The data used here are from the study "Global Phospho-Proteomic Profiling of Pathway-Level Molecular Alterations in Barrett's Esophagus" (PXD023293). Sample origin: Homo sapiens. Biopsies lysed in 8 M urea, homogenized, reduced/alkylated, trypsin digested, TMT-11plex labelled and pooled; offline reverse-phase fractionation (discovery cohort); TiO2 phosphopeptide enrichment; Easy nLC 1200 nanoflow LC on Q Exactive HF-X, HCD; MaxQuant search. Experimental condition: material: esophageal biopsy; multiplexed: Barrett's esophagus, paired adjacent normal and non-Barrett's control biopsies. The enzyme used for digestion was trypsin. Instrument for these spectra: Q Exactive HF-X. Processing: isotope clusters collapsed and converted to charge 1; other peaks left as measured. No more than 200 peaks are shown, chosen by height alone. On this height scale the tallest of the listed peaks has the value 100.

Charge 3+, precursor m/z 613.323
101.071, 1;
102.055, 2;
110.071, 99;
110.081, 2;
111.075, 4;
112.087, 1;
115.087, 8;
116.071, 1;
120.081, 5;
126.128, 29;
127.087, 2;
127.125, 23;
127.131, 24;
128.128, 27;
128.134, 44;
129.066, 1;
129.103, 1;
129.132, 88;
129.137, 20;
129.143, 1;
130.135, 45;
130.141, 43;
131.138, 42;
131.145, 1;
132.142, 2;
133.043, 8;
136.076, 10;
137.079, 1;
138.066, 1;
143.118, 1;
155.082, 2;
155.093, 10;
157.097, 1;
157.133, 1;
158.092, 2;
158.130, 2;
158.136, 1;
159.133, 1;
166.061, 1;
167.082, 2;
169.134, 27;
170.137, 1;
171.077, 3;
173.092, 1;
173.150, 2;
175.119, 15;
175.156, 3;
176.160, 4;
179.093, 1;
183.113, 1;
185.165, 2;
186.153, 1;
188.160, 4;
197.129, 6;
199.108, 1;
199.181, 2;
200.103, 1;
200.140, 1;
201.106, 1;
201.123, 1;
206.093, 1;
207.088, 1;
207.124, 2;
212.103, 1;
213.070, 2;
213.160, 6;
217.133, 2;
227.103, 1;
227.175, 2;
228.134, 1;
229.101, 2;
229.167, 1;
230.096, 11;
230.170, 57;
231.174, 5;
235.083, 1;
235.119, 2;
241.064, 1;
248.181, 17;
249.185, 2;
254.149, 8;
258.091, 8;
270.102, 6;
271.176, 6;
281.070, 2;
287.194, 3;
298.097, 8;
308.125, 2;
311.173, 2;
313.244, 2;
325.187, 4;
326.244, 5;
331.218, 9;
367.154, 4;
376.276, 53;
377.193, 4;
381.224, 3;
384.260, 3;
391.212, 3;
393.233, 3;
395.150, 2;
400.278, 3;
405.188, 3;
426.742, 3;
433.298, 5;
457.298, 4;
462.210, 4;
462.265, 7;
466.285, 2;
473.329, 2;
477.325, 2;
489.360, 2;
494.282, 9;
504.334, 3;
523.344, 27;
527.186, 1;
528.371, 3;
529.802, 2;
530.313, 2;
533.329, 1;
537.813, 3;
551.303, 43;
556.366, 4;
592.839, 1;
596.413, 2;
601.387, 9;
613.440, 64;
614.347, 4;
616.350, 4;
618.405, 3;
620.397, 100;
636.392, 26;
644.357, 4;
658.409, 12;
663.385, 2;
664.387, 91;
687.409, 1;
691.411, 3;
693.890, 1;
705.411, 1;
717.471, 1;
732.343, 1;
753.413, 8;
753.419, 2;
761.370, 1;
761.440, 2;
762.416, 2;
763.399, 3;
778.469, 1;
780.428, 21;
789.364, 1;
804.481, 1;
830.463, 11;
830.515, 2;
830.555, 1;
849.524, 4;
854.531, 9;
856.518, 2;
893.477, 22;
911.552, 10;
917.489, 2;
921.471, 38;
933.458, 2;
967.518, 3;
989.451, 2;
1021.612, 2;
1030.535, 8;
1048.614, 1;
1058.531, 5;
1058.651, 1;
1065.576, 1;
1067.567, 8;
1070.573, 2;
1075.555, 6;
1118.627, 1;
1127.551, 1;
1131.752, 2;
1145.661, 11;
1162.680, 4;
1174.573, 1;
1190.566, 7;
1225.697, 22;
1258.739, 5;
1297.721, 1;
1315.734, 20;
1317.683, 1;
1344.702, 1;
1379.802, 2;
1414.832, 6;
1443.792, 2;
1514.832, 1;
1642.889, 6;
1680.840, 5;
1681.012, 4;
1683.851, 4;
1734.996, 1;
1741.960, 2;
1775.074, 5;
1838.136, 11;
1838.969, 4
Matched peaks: 376.276 [y1], 523.344 [y2], 620.397 [y3], 780.428 [y4], 917.489 [y5], 1174.573 [y7], 331.218 [b1], 494.282 [b2], 551.303 [b3], 664.387 [b4], 761.440 [b5], 921.471 [b6], 1058.531 [b7], 762.416 [y4-H2O], 763.399 [y4-NH3], 466.285 [a2], 636.392 [a4], 893.477 [a6], 1030.535 [a7], 230.096 [int PC[Carbamidomethyl]-CO], 258.091 [int PC[Carbamidomethyl]], 270.102 [int C[Carbamidomethyl]H-CO], 298.097 [int C[Carbamidomethyl]H], 395.150 [int PC[Carbamidomethyl]H], 110.071 [H immonium], 120.081 [F immonium], 133.043 [C(cam) immonium], 136.076 [Y immonium], 230.170 [cleaved tag], 126.128 [reporter ion], 127.125 [reporter ion], 127.131 [reporter ion], 128.128 [reporter ion], 128.134 [reporter ion], 129.132 [reporter ion], 129.137 [reporter ion], 129.143 [reporter ion], 130.135 [reporter ion], 130.141 [reporter ion], 131.138 [reporter ion], 131.145 [reporter ion], 111.075 [H immonium+i], 132.142 [reporter ion+i], 137.079 [Y immonium+i], 231.174 [cleaved tag+i]
Peptide call: [TMT6plex]-TYGLPC[Carbamidomethyl]HC[Carbamidomethyl]PFK[TMT6plex]
ID confidence: 0.99
Alternatives: -
Chemical formula: C78[13C]8H130N18[15N]2O20S2
Calculated monoisotopic mass: 1836.9421 Da
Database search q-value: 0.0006
Neutral mass: 1836.947 Da